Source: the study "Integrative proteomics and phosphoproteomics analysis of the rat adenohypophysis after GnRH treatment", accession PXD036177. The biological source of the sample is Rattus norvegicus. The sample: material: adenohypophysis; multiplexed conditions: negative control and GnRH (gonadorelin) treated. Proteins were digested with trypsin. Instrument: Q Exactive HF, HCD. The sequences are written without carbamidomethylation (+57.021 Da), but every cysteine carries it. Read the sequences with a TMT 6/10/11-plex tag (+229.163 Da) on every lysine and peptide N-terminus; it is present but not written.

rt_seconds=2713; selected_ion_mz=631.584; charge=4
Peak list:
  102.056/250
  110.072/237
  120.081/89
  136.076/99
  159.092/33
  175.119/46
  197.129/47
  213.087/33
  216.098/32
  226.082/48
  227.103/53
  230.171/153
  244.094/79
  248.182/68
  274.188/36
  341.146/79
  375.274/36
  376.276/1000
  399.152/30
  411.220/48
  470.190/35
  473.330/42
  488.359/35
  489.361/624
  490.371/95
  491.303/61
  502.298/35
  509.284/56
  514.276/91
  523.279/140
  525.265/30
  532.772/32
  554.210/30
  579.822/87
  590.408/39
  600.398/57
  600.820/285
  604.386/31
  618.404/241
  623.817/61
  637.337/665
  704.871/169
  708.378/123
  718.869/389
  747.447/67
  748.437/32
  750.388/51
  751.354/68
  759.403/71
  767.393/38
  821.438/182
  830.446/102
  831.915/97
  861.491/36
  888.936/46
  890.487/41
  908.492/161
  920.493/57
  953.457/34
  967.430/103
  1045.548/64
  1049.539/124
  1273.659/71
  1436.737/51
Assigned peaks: y1 376.28 | y2 489.36 | y3 618.40 | y4 747.45 | y5 861.49 | b4 708.38 | b6 908.49 | b7 1045.55 | b7(2+) 523.28 | b8(2+) 579.82 | b9 1273.66 | b9(2+) 637.34 | b10 1436.74 | b10(2+) 718.87 | b11(2+) 767.39 | b12(2+) 831.92 | b13(2+) 888.94 | b14(2+) 953.46 | y3-H2O 600.40 | b6-H2O 890.49 | b7-H2O(2+) 514.28 | internal EN-CO 216.10 | internal EN-H2O 226.08 | internal PE 227.10 | internal EN 244.09 | internal PEN 341.15 | internal PENE 470.19 | Imm-E 102.06 | Imm-H 110.07 | Imm-Y 136.08 | cleaved tag 230.17
Best hit: YSLDISHIDYPENEEIK (high, 99%)
Monoisotopic mass: 2522.2946 Da; Intensity explained: 70%; Observed mass: 2522.307 Da; Order not shown by the fragments: Y1-D4, I5-S6